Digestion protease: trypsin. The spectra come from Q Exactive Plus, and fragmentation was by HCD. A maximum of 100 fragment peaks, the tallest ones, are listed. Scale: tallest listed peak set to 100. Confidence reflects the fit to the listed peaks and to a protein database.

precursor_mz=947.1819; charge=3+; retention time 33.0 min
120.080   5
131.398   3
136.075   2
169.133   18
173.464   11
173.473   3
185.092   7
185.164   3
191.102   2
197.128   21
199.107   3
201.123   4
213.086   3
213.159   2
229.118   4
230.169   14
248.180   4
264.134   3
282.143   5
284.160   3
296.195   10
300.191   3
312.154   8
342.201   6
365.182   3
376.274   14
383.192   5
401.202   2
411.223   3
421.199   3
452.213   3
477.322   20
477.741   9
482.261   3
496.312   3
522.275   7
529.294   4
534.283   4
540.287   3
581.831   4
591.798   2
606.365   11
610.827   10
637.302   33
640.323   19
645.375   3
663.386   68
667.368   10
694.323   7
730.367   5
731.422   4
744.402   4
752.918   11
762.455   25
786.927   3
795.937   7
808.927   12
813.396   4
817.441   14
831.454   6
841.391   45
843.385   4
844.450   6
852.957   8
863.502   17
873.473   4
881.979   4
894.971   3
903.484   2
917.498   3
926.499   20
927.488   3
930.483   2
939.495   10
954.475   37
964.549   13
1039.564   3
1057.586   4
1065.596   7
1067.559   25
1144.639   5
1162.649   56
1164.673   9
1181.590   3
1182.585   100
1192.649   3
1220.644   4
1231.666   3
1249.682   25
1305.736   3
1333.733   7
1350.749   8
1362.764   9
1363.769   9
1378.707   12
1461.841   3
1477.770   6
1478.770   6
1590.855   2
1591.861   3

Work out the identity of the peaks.
120.080 → imm. F
136.075 → imm. Y
169.133 → int PV-CO
185.092 → int SP
185.164 → int VI-CO
197.128 → int PV
199.107 → int PT
201.123 → int IS
213.086 → int DP
213.159 → int VI
229.118 → int LD
230.169 → intact tag
296.195 → int PVV
300.191 → int VIS
312.154 → int DPV
342.201 → int ILD
376.274 → y1
401.202 → int PTTT
411.223 → int DPVV
477.322 → y2
496.312 → int PVVIS
522.275 → b2
581.831 → y9²⁺
606.365 → y3
637.302 → b3
645.375 → y4-H2O
663.386 → y4
694.323 → b4
731.422 → y12²⁺
762.455 → y5
813.396 → a5
841.391 → b5
863.502 → y6
954.475 → b6
964.549 → y7
1039.564 → a7
1065.596 → y8
1067.559 → b7
1144.639 → y9-H2O
1162.649 → y9
1182.585 → b8
1231.666 → y10-H2O
1249.682 → y10
1362.764 → y11
1363.769 → y11 iso1
1378.707 → b10
1461.841 → y12
1477.770 → b11
1478.770 → b11 iso1
1590.855 → b12
1591.861 → b12 iso1

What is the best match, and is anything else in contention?
(tmt)-YEN(deam)GFILDPVVISPTTTVGETK(tmt) (almost certain)

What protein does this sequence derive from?
Inosine-5'-monophosphate dehydrogenase (CTHT_0060430, G0SF13, Chaetomium thermophilum), residues 129 to 150.